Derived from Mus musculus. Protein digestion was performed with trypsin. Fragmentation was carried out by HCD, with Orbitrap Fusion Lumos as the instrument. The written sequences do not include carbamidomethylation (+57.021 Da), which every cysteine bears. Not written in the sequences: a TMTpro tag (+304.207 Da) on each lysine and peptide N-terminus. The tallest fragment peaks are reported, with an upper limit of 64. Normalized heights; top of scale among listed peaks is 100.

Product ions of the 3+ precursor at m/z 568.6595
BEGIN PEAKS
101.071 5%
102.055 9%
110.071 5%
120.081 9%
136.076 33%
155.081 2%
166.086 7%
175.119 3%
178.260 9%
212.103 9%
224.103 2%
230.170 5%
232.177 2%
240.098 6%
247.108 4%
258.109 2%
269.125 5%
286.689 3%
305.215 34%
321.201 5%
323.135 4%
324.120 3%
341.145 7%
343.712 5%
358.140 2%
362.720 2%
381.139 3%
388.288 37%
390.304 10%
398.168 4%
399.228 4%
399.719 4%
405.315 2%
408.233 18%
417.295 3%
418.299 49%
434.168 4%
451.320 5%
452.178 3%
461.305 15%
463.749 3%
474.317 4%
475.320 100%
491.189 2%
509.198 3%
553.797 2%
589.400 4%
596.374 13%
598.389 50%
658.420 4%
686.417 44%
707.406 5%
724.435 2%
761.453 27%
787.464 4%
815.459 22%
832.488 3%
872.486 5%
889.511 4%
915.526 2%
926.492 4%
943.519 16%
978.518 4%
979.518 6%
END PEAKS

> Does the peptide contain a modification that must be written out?
No, none.

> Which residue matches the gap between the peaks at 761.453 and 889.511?
With a residue mass of 128.059, glutamine (Q) matches the gap of 128.058.

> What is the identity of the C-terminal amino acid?
Phenylalanine, written F.

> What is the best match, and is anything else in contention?
* LGPNEQYKF	secure, 99%

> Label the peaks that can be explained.
166.086 is y1 | 598.389 is y2 | 761.453 is y3 | 889.511 is y4 | 418.299 is b1 | 475.320 is b2 | 686.417 is b4 | 815.459 is b5 | 943.519 is b6 | 872.486 is y4-NH3 | 926.492 is b6-NH3 | 390.304 is a1 | 658.420 is a4 | 787.464 is a5 | 915.526 is a6 | 155.081 is internal-GP | 212.103 is internal-PN | 240.098 is internal-EQ-H2O | 258.109 is internal-EQ | 269.125 is internal-GPN | 323.135 is internal-PNE-H2O | 341.145 is internal-PNE | 398.168 is internal-GPNE | 596.374 is internal-YK | 724.435 is internal-QYK | 101.071 is imm(Q) | 102.055 is imm(E) | 120.081 is imm(F) | 136.076 is imm(Y) | 305.215 is intact tag

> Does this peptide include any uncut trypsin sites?
1 (after K8).

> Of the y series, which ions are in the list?
y1, y2, y3 and y4.

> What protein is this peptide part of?
Cytochrome c oxidase subunit NDUFA4 (Ndufa4, Q62425), residues 57 to 65.

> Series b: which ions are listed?
b1, b2, b4, b5 and b6.